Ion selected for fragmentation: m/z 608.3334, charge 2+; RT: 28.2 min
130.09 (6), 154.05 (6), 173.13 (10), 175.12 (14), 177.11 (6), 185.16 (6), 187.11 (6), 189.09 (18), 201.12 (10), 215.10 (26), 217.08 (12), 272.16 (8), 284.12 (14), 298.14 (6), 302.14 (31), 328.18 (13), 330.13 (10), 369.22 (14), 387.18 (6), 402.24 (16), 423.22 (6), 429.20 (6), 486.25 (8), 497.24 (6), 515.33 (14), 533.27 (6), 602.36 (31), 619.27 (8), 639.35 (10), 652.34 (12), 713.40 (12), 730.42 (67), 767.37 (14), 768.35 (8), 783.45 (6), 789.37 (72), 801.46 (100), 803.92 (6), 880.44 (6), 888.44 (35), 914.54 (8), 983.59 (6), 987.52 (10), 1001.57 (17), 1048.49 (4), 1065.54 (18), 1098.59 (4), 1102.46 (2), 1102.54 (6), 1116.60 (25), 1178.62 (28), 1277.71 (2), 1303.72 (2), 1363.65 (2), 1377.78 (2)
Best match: VDSLAQSLNIR
Conf.: high
Mass error: -7.9 ppm | Bonds covered: 9 of 10 | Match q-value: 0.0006 | Measured neutral mass: 1214.652 Da | Order taken from the database: N9-I10
Peak labels: 175.12 -> y1, 187.11 -> a2, 215.10 -> b2, 272.16 -> SLA internal, 284.12 -> b3-H2O, 302.14 -> b3, 402.24 -> y3, 486.25 -> b5, 515.33 -> y4, 602.36 -> y5, 713.40 -> y6-NH3, 730.42 -> y6, 783.45 -> y7-H2O, 801.46 -> y7, 914.54 -> y8, 1001.57 -> y9, 1098.59 -> y10-H2O, 1116.60 -> y10

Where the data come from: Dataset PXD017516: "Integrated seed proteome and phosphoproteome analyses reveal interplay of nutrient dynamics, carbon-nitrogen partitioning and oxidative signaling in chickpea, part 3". Origin (species): Cicer arietinum. Protease: trypsin. Instrument: TripleTOF 6600.